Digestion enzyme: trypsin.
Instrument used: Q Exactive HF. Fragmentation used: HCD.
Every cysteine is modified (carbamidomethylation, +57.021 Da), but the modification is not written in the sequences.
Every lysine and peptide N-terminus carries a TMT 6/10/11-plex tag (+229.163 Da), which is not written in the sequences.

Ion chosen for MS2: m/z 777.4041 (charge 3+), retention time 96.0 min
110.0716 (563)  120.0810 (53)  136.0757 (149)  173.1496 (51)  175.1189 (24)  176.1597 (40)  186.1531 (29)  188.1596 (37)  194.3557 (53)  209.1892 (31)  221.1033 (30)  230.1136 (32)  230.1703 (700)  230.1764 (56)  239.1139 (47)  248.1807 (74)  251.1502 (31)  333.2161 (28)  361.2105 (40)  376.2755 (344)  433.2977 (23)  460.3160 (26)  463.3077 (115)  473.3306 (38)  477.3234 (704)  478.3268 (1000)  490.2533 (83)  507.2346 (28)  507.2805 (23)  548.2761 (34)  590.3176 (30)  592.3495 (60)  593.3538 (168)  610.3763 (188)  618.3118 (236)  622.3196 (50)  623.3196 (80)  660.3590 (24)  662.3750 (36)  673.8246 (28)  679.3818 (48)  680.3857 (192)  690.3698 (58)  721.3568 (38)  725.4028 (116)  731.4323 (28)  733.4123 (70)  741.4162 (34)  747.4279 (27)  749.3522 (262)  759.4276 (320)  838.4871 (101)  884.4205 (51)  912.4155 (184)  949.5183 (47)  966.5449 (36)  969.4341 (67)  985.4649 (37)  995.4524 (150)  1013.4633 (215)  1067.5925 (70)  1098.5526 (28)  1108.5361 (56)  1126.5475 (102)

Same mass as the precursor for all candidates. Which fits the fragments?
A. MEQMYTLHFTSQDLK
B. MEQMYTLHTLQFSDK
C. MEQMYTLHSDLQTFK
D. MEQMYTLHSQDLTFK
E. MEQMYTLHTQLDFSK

The answer is E, MEQMYTLHTQLDFSK. How many b and y ions does each candidate match? 9 for A, 11 for B, 9 for C, 9 for D and 14 for E.

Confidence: confident, 99%
Fragment ions:
230.1703,cleaved tag
110.0716,imm H
376.2755,y(1)
749.3522,b(4)
618.3118,b(3)
1013.4633,b(6)
610.3763,y(3)
912.4155,b(5)
593.3538,y(3)-NH3
995.4524,b(6)-H2O
136.0757,imm Y
725.4028,y(4)
463.3077,y(2)
1126.5475,b(7)
838.4871,y(5)
490.2533,b(2)
1067.5925,y(7)
1108.5361,b(7)-H2O
120.0810,imm F
884.4205,a(5)
239.1139,internal HT
949.5183,y(6)-NH3
361.2105,b(1)
721.3568,a(4)
985.4649,a(6)
966.5449,y(6)
230.1136,internal TQ
251.1502,internal LH
221.1033,internal HT-H2O
590.3176,a(3)
673.8246,b(9)-H2O^2
1098.5526,a(7)
333.2161,a(1)